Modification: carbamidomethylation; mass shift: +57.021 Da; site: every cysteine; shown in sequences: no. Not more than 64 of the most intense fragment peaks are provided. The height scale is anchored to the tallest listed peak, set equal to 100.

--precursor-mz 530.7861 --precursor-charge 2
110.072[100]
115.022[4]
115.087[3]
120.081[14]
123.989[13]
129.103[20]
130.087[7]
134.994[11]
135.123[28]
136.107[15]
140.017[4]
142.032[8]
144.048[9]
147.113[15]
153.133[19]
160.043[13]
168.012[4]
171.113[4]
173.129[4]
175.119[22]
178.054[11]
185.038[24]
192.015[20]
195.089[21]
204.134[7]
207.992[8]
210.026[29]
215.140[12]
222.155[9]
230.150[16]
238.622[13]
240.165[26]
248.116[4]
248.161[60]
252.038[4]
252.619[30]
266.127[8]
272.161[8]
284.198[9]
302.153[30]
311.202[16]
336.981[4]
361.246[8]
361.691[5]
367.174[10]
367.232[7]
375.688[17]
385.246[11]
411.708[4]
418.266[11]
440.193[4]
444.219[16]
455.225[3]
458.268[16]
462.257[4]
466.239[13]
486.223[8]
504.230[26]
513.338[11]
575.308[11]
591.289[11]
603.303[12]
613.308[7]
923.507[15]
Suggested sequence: HGATHVFASK[Label:13C(6)]
Match probability: 0.99
PTMs: a heavy SILAC label on K10; Chemical formula: C41[13C]6H71N15O13; Intensity explained: 48%; Bond coverage: 9 of 9; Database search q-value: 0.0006; Source protein: SWI/SNF-related matrix-associated actin-dependent regulator of chromatin subfamily A member 5 (Smarca5, Q91ZW3); Protein positions: 655-664; Organism: Mus musculus; Measured neutral mass: 1059.558 Da; Order taken from the database: none
Fragment ions: y1 153.133, y2 240.165, y3 311.202, y4 458.268, y9 923.507, y9++ 462.257, b2 195.089, b3 266.127, b4 367.174, b5 504.230, b5++ 252.619, b6 603.303, b6++ 302.153, b7++ 375.688, y1-H2O 135.123, y1-NH3 136.107, y2-H2O 222.155, b3-H2O 248.116, b5-H2O 486.223, a6 575.308, H immonium 110.072, F immonium 120.081

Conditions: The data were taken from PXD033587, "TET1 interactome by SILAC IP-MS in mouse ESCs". Derived from Mus musculus. The sample: material: embryonic stem cells; silac mix: Tet1 FLAG IP (light) vs empty vector IP (heavy). The digest was prepared with trypsin. Instrument and fragmentation method: LTQ Orbitrap Velos, HCD.